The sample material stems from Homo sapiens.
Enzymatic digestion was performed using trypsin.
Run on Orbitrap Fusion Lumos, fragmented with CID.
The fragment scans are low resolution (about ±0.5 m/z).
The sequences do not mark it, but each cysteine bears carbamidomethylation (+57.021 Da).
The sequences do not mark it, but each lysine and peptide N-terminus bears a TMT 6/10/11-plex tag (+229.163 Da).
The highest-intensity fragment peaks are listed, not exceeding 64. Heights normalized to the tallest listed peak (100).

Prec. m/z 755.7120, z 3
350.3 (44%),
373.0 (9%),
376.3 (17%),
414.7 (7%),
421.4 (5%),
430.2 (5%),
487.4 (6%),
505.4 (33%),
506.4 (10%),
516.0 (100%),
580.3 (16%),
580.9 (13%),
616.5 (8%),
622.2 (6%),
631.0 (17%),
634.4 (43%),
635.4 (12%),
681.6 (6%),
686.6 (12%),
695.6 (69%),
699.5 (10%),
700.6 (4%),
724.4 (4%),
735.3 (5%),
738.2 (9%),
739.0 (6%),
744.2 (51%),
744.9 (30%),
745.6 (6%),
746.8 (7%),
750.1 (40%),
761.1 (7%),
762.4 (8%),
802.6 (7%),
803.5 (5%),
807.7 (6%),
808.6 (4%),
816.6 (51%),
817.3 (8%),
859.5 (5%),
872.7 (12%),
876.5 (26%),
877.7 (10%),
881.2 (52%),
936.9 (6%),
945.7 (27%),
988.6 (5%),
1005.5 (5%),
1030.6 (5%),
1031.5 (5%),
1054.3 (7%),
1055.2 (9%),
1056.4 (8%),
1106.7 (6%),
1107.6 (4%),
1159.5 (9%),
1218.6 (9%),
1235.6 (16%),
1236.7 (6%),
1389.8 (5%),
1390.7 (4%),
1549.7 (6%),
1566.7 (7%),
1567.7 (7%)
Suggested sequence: RVVDESDETENQEEK - confident
Molecular formula: C87[13C]8H155N23[15N]2O38
Monoisotopic mass: 2264.1174 Da
Mass error: -1.4 ppm
Bond coverage: 10 of 14
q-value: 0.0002
Protein: WD repeat and HMG-box DNA-binding protein 1 (WDHD1, O75717)
Position in protein: 1085-1099
Taxon: Homo sapiens
Observed mass: 2264.114 Da
Residues the ladder does not order: R1-D4, S6-D7
Fragment matches:
376.3  y1
505.4  y2
634.4  y3
762.4  y4
876.5  y5
1005.5  y6
1106.7  y7
1235.6  y8
1566.7  y11
699.5  b4
350.3  b4²⁺
414.7  b5²⁺
1030.6  b7
516.0  b7²⁺
1159.5  b8
580.3  b8²⁺
631.0  b9²⁺
1389.8  b10
695.6  b10²⁺
816.6  b12²⁺
881.2  b13²⁺
945.7  b14²⁺
487.4  y2-H2O
859.5  y5-NH3
1218.6  y8-NH3
1549.7  y11-NH3
681.6  b4-H2O
686.6  b10-H2O²⁺
750.1  parent-H2O³⁺
506.4  y2 iso1
635.4  y3 iso1
700.6  b4 iso1
877.7  y5 iso1
1107.6  y7 iso1
1236.7  y8 iso1
1390.7  b10 iso1
1567.7  y11 iso1